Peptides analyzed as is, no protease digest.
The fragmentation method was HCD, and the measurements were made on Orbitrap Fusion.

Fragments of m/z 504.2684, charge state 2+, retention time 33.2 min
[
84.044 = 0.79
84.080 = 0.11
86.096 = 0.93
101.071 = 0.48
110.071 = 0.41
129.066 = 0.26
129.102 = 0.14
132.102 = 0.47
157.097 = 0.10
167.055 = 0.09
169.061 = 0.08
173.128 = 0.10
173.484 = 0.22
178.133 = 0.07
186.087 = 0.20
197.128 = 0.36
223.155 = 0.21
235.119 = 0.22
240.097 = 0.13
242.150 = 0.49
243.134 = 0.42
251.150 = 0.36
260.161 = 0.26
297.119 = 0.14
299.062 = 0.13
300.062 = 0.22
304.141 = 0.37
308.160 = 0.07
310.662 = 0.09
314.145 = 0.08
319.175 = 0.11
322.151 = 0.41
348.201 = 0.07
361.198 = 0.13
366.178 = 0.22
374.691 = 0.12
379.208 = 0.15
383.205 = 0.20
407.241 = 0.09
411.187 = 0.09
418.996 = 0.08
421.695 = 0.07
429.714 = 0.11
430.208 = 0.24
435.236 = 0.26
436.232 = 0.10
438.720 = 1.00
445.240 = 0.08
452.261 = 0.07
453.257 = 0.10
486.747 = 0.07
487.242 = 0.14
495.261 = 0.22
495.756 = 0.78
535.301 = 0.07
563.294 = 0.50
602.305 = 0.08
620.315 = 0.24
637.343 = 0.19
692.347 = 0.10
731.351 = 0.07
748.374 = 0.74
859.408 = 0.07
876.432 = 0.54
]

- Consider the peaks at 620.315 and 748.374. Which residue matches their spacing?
  Observed difference: 128.059. Matching residue: glutamine (Q). Residue mass: 128.059.

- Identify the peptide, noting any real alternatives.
  * SPHLQGQQI: confident

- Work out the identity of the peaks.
  Q-NH3 immonium (84.044) | L/I immonium (86.096) | Q immonium (101.071) | H immonium (110.071) | y1+ (132.102) | a2+ (157.097) | internal QG (186.087) | internal HL-CO (223.155) | internal PH (235.119) | y2-H2O+ (242.150) | y2-NH3+ (243.134) | internal HL (251.150) | y2+ (260.161) | b3-H2O+ (304.141) | b6++ (310.662) | internal QGQ (314.145) | b3+ (322.151) | internal PHL (348.201) | b7-NH3++ (366.178) | b7++ (374.691) | internal HLQ (379.208) | a4+ (407.241) | b8-H2O++ (429.714) | b8-NH3++ (430.208) | b4+ (435.236) | internal HLQG (436.232) | b8++ (438.720) | y4+ (445.240) | prec-H2O++ (495.261) | prec-NH3++ (495.756) | a5+ (535.301) | b5+ (563.294) | b6-H2O+ (602.305) | b6+ (620.315) | b7-NH3+ (731.351) | b7+ (748.374) | b8-NH3+ (859.408) | b8+ (876.432)

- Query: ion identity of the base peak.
  The ion b8++ accounts for m/z 438.720: the first 8 residues (SPHLQGQQ), charge 2+.

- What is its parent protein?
  Histone acetyltransferase p300 (EP300, Q09472), residues 2291 to 2299.

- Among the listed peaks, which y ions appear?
  y1, y2 and y4.